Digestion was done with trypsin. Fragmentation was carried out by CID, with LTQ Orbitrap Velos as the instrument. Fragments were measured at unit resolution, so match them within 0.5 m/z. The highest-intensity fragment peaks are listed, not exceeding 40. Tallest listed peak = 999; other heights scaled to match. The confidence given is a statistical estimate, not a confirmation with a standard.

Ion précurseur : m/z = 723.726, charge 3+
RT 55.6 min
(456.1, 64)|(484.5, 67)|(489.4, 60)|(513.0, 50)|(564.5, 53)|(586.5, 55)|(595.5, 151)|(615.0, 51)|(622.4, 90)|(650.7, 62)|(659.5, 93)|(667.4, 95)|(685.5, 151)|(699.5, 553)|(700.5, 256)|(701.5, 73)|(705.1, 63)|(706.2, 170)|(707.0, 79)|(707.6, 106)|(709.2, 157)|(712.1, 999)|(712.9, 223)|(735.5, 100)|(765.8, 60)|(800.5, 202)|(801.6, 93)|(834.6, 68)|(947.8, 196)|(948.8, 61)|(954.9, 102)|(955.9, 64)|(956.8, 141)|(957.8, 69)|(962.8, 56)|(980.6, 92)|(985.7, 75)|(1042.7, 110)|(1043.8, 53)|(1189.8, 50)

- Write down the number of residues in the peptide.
  Peptide length = 20 residues.

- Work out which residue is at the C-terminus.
  R (arginine).

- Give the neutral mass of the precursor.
  Taking the proton mass 1.00728 off the m/z and then multiplying by 3 gives 2168.156 Da.

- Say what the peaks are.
  y4 at 489.4; y6 +PL at 699.5; y7 +T at 800.5; y9 +GQ at 985.7; y10 +G at 1042.7; y11 +F at 1189.8; y11++ at 595.5; y12++ +Q at 659.5; y13++ +V at 709.2; y14++ +I at 765.8; y18++ at 956.8; b9 at 980.6; b10++ +F at 564.5; b13++ +GGQ at 685.5; b18++ at 954.9; y10-H2O++ at 513.0; y11-H2O++ at 586.5; y18-H2O++ at 947.8; b6-H2O at 622.4; b7-H2O at 735.5; y6 iso1 at 700.5; y7 iso1 at 801.6; y10 iso1 at 1043.8

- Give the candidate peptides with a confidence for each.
  #1 EKPEGVIVQFGGQTPLNISR (0.99)

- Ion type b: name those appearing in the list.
  b9, b10, b13 and b18.

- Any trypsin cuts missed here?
  No missed cleavages.

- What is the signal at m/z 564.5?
  The peak at m/z 564.5 comes from b10++, that is, the first 10 residues (EKPEGVIVQF), charge 2+.